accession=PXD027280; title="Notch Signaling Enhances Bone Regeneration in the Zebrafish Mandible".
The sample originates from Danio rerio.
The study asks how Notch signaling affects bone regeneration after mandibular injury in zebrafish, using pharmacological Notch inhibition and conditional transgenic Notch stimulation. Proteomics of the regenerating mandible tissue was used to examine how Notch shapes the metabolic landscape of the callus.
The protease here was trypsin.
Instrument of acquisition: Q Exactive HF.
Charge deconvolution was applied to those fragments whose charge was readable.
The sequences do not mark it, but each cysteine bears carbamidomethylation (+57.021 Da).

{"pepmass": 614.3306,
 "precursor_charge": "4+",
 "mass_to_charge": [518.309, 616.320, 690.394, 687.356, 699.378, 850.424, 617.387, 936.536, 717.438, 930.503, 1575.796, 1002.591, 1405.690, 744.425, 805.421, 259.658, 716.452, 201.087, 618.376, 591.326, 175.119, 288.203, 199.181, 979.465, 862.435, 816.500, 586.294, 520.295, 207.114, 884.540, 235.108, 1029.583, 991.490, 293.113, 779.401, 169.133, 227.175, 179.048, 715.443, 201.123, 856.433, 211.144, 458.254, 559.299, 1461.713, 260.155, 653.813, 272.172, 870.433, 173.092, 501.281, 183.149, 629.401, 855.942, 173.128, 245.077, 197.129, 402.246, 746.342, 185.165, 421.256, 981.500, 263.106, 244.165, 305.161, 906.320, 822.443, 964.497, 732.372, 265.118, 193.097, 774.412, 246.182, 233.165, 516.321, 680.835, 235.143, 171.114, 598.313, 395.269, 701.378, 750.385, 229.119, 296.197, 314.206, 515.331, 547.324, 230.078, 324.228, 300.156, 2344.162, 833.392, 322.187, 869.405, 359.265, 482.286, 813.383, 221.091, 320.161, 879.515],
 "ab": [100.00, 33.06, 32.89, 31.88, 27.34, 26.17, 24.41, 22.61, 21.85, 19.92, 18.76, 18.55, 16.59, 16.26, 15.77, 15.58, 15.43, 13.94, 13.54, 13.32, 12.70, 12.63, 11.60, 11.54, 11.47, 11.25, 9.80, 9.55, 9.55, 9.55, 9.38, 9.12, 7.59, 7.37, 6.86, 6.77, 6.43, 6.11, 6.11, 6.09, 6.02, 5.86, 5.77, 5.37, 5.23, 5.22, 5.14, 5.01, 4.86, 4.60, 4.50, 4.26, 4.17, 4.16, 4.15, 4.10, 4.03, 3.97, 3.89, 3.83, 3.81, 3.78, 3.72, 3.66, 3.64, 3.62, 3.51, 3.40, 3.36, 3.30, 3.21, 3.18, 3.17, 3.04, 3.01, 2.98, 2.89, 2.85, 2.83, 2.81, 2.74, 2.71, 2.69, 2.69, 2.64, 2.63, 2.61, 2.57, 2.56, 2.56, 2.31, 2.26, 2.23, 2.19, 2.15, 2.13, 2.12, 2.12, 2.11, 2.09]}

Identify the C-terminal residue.
Arginine, i.e. R.

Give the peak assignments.
175.119 y1 +R; 322.187 y2 +F; 421.256 y3 +V; 518.309 y4 +P; 259.658 y4++; 617.387 y5 +V; 716.452 y6 +V; 879.515 y7 +Y; 936.536 y8 +G; 520.295 b4; 591.326 b5 +A; 690.394 b6 +V; 805.421 b7 +D; 653.813 b11++; 1405.690 b12 +V; 1575.796 b14 +IG; 305.161 y2-NH3; 501.281 y4-NH3; 458.254 b8-H2O++; 779.401 b14-H2O++; 296.197 internal-VVP; 320.161 internal-GYV

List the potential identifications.
RSYLAVDKEDEVIGYVVPVFR
Match confidence: 0.99

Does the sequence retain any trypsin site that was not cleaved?
Count: 2. Location: after R1 and K8.

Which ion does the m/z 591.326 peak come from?
The identity of the m/z 591.326 peak is b5: the first 5 residues (RSYLA), charge 1+.